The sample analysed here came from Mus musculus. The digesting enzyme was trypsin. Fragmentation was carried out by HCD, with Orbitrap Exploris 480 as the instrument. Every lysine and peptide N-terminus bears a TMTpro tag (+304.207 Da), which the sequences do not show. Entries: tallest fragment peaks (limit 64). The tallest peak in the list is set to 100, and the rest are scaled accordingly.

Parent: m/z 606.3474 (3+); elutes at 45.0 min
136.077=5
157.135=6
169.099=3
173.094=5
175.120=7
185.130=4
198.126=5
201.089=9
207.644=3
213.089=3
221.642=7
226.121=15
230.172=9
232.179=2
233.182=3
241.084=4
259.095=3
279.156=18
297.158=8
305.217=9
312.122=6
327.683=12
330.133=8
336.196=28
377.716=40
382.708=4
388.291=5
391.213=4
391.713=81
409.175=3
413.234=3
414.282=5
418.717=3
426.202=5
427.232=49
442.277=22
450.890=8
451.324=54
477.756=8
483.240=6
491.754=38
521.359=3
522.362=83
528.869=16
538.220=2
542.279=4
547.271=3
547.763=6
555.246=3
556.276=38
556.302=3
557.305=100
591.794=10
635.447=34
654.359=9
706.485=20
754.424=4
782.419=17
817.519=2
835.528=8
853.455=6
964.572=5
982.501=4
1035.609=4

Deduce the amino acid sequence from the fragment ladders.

The neutral mass is 1816.020 Da for the 3+ precursor at m/z 606.3474.

We read the y series from the C-terminus, starting from water plus a proton (19.018):
y1 451.324: +432.306 = K(+304.21)
y2 522.362: +71.038 = A
y3 635.447: +113.085 = L/I
y4 706.485: +71.038 = A
y5 835.528: +129.043 = E
y6 964.572: +129.044 = E
y7 1035.609: +71.037 = A
What is left from the last y ion to MH+: 781.42 = a gap (residues unknown)

b series, reading in from the N-terminus, initial value a proton (1.007):
b1 442.277: +441.270 = H with the terminal +304.21
b2 557.305: +115.028 = D
b3 654.359: +97.054 = P
b4 782.419: +128.060 = Q
b5 853.455: +71.036 = A
b6 982.501: +129.046 = E

The matching peptide is HDPQAEEALAK; 1815.998 Da is its calculated mass. Telling L from I takes more than these masses.

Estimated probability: 0.99
Interpreted peaks: 157.135: internal AL-CO, 173.094: internal AE-CO, 185.130: internal AL, 198.126: internal PQ-CO, 201.089: internal AE, 213.089: internal DP, 221.642: b1++, 226.121: internal PQ, 241.084: internal EE-H2O, 259.095: internal EE, 279.156: b2++, 297.158: internal PQA, 305.217: tag ion, 312.122: internal AEE-H2O, 327.683: b3++, 330.133: internal AEE, 382.708: b4-H2O++, 391.713: b4++, 414.282: a1, 418.717: b5-NH3++, 426.202: internal PQAE, 427.232: b5++, 442.277: b1, 451.324: y1, 483.240: b6-NH3++, 491.754: b6++, 522.362: y2, 547.271: b7-H2O++, 547.763: b7-NH3++, 555.246: internal PQAEE, 556.276: b7++, 557.305: b2, 591.794: b8++, 635.447: y3, 654.359: b3, 706.485: y4, 754.424: a4, 782.419: b4, 817.519: y5-H2O, 835.528: y5, 853.455: b5, 964.572: y6, 982.501: b6, 1035.609: y7